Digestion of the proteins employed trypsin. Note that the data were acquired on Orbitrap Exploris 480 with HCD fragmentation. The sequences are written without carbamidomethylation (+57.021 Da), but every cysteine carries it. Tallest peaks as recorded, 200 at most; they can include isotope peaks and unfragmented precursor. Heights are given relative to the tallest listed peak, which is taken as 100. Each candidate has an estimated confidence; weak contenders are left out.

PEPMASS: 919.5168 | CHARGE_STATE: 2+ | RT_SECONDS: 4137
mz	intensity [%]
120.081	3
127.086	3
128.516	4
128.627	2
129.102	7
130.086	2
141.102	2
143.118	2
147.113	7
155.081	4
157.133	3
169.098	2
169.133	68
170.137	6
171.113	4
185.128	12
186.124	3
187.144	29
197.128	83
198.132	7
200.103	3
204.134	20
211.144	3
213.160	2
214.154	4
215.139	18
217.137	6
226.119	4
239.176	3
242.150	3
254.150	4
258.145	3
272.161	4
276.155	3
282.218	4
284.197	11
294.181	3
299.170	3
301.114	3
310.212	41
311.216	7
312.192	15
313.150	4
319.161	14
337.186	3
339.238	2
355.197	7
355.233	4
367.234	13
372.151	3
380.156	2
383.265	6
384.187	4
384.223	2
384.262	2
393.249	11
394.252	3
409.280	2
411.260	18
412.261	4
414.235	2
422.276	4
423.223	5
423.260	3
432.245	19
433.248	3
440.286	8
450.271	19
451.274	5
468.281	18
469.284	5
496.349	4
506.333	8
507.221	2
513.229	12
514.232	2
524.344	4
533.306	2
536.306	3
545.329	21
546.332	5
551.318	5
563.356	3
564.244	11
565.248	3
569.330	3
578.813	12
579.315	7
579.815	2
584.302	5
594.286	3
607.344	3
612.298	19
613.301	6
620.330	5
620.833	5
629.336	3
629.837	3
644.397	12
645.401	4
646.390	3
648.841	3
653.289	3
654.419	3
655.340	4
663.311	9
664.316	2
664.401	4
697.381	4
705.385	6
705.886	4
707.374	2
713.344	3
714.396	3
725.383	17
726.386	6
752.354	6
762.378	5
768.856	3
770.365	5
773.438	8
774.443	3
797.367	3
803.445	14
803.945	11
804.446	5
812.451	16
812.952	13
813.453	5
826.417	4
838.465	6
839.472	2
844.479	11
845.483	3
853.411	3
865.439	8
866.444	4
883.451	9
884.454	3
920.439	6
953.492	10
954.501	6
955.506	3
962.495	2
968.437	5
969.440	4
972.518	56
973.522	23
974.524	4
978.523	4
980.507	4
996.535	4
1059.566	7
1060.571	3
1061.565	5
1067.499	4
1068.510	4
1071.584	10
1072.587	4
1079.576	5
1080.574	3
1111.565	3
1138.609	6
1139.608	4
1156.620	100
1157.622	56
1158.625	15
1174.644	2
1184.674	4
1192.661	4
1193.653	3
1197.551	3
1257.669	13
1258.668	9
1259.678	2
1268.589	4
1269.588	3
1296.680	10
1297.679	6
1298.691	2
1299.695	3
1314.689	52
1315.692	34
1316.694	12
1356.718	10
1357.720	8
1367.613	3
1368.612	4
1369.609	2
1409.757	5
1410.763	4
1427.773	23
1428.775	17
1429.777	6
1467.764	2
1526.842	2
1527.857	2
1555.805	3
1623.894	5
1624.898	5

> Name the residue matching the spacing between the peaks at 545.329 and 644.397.
Subtraction gives 99.068, which matches the residue mass of valine (V) (99.068).

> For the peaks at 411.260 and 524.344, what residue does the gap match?
The two peaks differ by 113.084; this matches leucine or isoleucine (L/I), residue mass 113.084.

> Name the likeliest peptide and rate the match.
TLPVLGTPSQAEVILN[Deamidated]GK (very high)

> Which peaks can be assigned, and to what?
y1 147.113
y2 204.134
y3 319.161
y4 432.245
y5 545.329
y6 644.397
y7 773.438
y8 844.479
y10 1059.566
y11 1156.620
y11++ 578.813
y12 1257.669
y12++ 629.336
y13 1314.689
y14 1427.773
y14++ 714.396
y15 1526.842
y16 1623.894
y16++ 812.451
b2 215.139
b3 312.192
b4 411.260
b5 524.344
y1-H2O 129.102
y1-NH3 130.086
y2-H2O 186.124
y4-H2O 414.235
y11-H2O 1138.609
y12-H2O++ 620.330
y13-H2O 1296.680
y13-H2O++ 648.841
y14-H2O 1409.757
y14-H2O++ 705.385
y16-H2O++ 803.445
b2-H2O 197.128
b3-H2O 294.181
b4-H2O 393.249
b5-H2O 506.333
b6-H2O 563.356
b7-H2O 664.401
a2 187.144
a3 284.197
a4 383.265
a5 496.349
internal-LG-CO 143.118
internal-LG 171.113
internal-QA 200.103
internal-LP 211.144
internal-VL 213.160
internal-LGT-H2O 254.150
internal-LGT 272.161
internal-LPV 310.212
internal-PSQ 313.150
internal-PVLG 367.234
internal-PSQA 384.187
internal-PVLGT 468.281
internal-PSQAE 513.229
internal-PSQAEV 612.298
b2-H2O M+1 198.132
internal-LPV M+1 311.216
b4-H2O M+1 394.252
b4 M+1 412.261
y4 M+1 433.248
internal-PVLGT M+1 469.284
internal-PSQAE M+1 514.232
y5 M+1 546.332
y11++ M+1 579.315
y11++ M+2 579.815
internal-PSQAEV M+1 613.301
y12-H2O++ M+1 620.833
y12++ M+1 629.837
y6 M+1 645.401
y14-H2O++ M+1 705.886
y7 M+1 774.443
y16-H2O++ M+1 803.945
y16-H2O++ M+2 804.446
y16++ M+1 812.952
y16++ M+2 813.453
y8 M+1 845.483
y10 M+1 1060.571
y11-H2O M+1 1139.608
y11 M+1 1157.622
y11 M+2 1158.625
y12 M+1 1258.668
y12 M+2 1259.678
y13-H2O M+1 1297.679
y13-H2O M+2 1298.691
y13-H2O M+3 1299.695
y13 M+1 1315.692
y13 M+2 1316.694
y14-H2O M+1 1410.763
y14 M+1 1428.775
y14 M+2 1429.777
y15 M+1 1527.857
y16 M+1 1624.898